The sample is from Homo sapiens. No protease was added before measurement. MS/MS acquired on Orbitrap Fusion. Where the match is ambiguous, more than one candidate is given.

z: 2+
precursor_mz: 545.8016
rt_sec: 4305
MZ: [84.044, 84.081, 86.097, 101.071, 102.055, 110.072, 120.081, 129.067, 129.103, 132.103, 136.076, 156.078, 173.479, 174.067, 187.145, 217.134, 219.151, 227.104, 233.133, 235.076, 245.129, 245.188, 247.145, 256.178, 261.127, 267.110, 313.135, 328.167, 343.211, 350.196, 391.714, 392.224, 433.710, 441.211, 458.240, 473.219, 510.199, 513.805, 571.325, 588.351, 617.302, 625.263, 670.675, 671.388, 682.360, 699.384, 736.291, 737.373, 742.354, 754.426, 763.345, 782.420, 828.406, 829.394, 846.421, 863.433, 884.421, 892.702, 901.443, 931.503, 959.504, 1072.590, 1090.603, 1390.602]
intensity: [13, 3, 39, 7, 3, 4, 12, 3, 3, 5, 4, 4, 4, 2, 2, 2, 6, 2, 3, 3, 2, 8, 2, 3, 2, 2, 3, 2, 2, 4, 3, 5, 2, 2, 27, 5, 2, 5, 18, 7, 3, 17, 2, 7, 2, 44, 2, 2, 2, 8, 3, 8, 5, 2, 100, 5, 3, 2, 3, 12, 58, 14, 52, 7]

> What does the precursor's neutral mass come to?
The expression (m/z − 1.00728) × 2 evaluates to 1089.589 Da.

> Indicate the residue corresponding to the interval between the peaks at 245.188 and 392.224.
A gap of 147.036 fits methionine (M) with oxidation, residue mass 147.035.

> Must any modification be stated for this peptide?
Yes, the peptide carries oxidation on M7.

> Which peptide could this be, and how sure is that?
RVSDLQM(+15.99)LL
Confidence in the match: 0.99

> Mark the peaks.
- 846.421: b_7
- 959.504: b_8
- 1090.603: precursor
- 699.384: b_6
- 86.097: imm L/I
- 458.240: b_4
- 571.325: b_5
- 84.044: imm Q-NH3
- 245.188: y_2
- 782.420: b_7-CH4SO
- 671.388: a_6
- 101.071: imm Q
- 513.805: precursor-CH4SO(2+)
- 132.103: y_1
- 392.224: y_3
- 828.406: b_7-H2O
- 350.196: b_6(2+)
- 233.133: internal-M(+15.99)L-CO
- 256.178: b_2
- 829.394: b_7-NH3
- 682.360: b_6-NH3
- 343.211: b_3
- 441.211: b_4-NH3
- 261.127: internal-M(+15.99)L